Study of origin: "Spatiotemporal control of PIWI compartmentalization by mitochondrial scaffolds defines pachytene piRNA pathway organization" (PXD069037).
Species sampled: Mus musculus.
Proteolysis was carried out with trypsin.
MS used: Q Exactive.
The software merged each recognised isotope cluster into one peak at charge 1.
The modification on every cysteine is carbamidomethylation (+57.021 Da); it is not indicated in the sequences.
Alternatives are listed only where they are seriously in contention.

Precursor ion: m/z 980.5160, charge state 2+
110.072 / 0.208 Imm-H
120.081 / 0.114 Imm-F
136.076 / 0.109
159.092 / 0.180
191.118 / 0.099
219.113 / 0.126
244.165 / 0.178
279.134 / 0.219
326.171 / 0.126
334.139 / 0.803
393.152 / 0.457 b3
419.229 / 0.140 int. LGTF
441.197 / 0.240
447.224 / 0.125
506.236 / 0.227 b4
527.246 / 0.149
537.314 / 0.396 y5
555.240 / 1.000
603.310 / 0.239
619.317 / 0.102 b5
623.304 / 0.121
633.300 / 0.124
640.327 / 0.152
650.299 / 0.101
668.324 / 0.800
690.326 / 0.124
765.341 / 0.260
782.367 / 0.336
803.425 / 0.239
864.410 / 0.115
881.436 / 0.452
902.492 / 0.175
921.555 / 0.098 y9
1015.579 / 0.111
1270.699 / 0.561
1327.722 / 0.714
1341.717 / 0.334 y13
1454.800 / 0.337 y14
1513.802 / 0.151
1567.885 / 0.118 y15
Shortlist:
  (+26)-DNHLLGTFDLTGIPPAPR - doubtful
Measured neutral mass: 1959.017 Da